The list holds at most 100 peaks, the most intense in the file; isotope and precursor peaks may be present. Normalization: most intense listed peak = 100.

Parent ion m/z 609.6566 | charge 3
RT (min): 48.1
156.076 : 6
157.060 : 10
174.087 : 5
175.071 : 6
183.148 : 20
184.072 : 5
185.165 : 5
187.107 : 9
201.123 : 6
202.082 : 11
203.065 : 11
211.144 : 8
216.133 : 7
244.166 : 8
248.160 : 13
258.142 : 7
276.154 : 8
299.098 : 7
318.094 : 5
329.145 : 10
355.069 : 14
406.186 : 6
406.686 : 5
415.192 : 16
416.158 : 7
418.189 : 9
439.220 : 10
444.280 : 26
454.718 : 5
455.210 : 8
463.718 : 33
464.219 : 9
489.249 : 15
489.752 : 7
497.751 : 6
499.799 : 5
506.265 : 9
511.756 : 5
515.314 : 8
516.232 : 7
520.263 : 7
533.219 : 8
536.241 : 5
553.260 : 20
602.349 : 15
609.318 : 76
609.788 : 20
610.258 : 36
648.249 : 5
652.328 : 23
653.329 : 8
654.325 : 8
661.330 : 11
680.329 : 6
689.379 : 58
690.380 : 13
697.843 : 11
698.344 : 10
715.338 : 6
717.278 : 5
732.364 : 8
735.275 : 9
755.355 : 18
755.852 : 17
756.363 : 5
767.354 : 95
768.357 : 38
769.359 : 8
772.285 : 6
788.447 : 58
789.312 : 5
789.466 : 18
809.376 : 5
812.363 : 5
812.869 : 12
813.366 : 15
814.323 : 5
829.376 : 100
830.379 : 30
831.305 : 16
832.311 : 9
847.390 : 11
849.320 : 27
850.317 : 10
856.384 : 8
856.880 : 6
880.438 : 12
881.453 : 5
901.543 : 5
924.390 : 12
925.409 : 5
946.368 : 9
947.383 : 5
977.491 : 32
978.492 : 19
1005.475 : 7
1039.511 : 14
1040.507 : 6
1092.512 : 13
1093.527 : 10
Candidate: ATSRPDSNPLVSSAPVTK
Probability: 99%
Formula: C77H131N23O28
Precursor error: -3.0 ppm
Intensity explained: 32%
Bond coverage: 9 of 17
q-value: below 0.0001
Measured neutral mass: 1825.948 Da
Residues whose order the peaks leave open: A1-S7, P15-V16, T17-K18
What each peak is: y2 at 248.160, b8-H2O^2 at 406.186, b8-H2O^2 isotope at 406.686, b8^2 at 415.192, y4 at 444.280, b9-H2O^2 at 454.718, b9-NH3^2 at 455.210, b9^2 at 463.718, b9^2 isotope at 464.219, y10^2 at 499.799, y5 at 515.314, b10^2 at 520.263, y6 at 602.349, y7 at 689.379, y7 isotope at 690.380, b7 at 715.338, b15-NH3^2 at 732.364, y8 at 788.447, b8 at 829.376, b8 isotope at 830.379, y9 at 901.543, b10 at 1039.511, b10 isotope at 1040.507

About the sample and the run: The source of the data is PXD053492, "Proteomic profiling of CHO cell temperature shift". The sample comes from Cricetulus griseus. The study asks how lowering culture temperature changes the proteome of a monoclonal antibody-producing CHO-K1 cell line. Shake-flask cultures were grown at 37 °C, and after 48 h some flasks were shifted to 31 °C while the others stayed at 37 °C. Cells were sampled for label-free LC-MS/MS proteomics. Experimental condition: strain: CHO-K1 (monoclonal antibody producing); material: cells; medium: SFM-II; treatment: temperature shift to 31 °C. The proteins underwent trypsin digestion. Acquisition details: instrument Orbitrap Eclipse, fragmentation HCD.